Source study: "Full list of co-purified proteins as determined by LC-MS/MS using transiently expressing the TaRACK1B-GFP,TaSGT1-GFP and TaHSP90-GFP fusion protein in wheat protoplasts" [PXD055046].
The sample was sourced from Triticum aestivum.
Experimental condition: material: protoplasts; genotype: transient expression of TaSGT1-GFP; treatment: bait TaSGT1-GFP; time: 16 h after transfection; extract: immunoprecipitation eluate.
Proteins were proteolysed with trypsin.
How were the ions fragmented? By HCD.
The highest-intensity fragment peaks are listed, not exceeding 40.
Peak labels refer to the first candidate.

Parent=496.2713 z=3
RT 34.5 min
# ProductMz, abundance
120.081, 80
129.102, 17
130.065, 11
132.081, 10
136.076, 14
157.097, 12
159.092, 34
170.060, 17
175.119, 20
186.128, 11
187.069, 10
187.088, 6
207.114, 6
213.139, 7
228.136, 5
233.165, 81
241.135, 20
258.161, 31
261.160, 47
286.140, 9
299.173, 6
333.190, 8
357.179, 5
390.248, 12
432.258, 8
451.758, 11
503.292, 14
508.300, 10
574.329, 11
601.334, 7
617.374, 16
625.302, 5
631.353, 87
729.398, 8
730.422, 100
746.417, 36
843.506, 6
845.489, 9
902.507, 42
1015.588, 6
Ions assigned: y1+ +R at 175.119 | y3+ +SK at 390.248 | y5+ +NI at 617.374 | y6+ +E at 746.417 | y7+ +V at 845.489 | y8+ +G at 902.507 | y8++ at 451.758 | y9+ +I at 1015.588 | y9++ at 508.300 | y11++ +GE at 601.334 | y6-NH3+ at 729.398 | a2+ at 258.161 | VGE internal at 286.140 | ENI internal at 357.179 | imm(W) at 159.092
Leading candidate: WVGEIGVENISKR
ID confidence: 99%
PTMs: none
Chemical formula: C66H107N19O20
Precursor mass error: -1.3 ppm
Bond coverage: 8 of 12
Observed mass: 1485.792 Da
Probably co-isolated: FLVGAAVGTR (2+, m/z 495.79): b2+ at 261.160 | y3+ at 333.190 | y4+ at 432.258 | y5+ at 503.292 | y6+ at 574.329 | y7+ at 631.353 | y8+ at 730.422 | y9+ at 843.506